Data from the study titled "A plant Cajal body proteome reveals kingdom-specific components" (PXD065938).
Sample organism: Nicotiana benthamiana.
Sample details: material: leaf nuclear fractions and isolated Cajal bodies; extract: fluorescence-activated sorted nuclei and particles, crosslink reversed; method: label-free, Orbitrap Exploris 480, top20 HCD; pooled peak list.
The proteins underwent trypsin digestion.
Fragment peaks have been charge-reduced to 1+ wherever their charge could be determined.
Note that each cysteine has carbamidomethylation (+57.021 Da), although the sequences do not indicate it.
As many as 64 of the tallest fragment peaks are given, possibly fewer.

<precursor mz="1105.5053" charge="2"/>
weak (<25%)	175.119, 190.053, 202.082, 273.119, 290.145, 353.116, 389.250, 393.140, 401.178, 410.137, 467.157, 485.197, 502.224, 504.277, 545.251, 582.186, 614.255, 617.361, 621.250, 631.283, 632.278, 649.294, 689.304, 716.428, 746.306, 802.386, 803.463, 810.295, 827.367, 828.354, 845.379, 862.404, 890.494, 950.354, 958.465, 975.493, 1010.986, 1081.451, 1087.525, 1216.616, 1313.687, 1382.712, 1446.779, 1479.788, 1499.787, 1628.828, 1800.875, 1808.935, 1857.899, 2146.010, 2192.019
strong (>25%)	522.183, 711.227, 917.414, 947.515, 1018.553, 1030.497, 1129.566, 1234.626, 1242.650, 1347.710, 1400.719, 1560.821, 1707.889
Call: (ac)-M(ox)YGGDEVSAIVIDLGSHTCK, 99%
Mods: acetylation on the N-terminus and oxidation on M1
Molecular formula: C93H148N24O34S2
Matched intensity: 42%
Backbone bonds with an ion: 16 of 19
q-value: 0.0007
Precursor neutral mass: 2208.996 Da
Marked peaks:
545.25,y4
632.28,y5
689.30,y6
802.39,y7
917.41,y8
1030.50,y9
1129.57,y10
1242.65,y11
1313.69,y12
1400.72,y13
1499.79,y14
1628.83,y15
1800.88,y17
1857.90,y18
1010.99,y19++
190.05,b1
353.12,b2
410.14,b3
467.16,b4
582.19,b5
711.23,b6
810.30,b7
1081.45,b10
1382.71,y13-H2O
950.35,b9-H2O
393.14,internal YGGD